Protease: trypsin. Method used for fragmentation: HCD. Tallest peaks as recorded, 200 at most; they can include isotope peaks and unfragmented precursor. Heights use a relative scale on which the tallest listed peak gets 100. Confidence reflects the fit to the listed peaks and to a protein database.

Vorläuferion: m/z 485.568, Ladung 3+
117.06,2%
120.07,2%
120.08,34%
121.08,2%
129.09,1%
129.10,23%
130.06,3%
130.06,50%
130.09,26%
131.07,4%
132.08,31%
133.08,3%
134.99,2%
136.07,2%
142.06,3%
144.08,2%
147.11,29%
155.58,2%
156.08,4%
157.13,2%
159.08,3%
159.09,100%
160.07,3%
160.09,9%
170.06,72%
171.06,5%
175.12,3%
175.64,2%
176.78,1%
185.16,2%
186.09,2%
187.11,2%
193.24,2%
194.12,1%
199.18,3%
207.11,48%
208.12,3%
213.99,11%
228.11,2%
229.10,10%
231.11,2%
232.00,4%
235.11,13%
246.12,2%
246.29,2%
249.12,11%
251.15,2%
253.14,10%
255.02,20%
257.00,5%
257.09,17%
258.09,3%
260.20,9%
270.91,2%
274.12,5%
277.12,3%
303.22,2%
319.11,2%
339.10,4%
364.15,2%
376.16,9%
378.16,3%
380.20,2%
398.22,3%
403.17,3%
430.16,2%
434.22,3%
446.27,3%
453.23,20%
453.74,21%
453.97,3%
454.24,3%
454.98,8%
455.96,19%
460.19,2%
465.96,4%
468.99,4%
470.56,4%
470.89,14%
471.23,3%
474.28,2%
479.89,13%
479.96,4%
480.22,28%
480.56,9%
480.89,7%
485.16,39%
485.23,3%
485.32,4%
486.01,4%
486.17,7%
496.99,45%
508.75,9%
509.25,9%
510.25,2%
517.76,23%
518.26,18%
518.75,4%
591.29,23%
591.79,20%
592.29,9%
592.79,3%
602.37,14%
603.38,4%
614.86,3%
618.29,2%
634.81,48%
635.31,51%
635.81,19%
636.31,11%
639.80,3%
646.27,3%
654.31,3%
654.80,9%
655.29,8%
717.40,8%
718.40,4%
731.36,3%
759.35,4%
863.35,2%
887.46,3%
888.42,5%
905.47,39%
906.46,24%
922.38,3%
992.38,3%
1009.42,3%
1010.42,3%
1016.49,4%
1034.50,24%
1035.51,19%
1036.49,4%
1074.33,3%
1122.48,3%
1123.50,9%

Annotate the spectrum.
y1 +K	147.11
y2 +I	260.20
y3 +W	446.27
y4 +R	602.37
y5 +D	717.40
y7 +GM	905.47
y7^2	453.23
y8 +E	1034.50
y8^2	517.76
y9^2 +F	591.29
y10^2 +S	634.81
b2 +WS	274.12
b8	1009.42
b10^2 +WI	654.80
y1-H2O	129.10
y1-NH3	130.09
y7-H2O	887.46
y8-H2O	1016.49
y8-H2O^2	508.75
b3-H2O	403.17
b8-NH3	992.38
a2	246.12
p-NH3^3	479.89
internal-SF-CO	207.11
internal-SF	235.11
internal-FE-CO	249.12
internal-FE	277.12
internal-SFE	364.15
F immonium	120.08
W immonium	159.09
F immonium iso1	121.08
W immonium iso1	160.09
internal-SF-CO iso1	208.12
y7^2 iso1	453.74
y7^2 iso2	454.24
y8-H2O^2 iso1	509.25
y8^2 iso1	518.26
y9^2 iso1	591.79
y9^2 iso2	592.29
y4 iso1	603.38
y10^2 iso1	635.31
y10^2 iso2	635.81
y10^2 iso3	636.31
y5 iso1	718.40
b8 iso1	1010.42
y8 iso1	1035.51

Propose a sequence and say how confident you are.
1. WSFEGMDRWIK, confident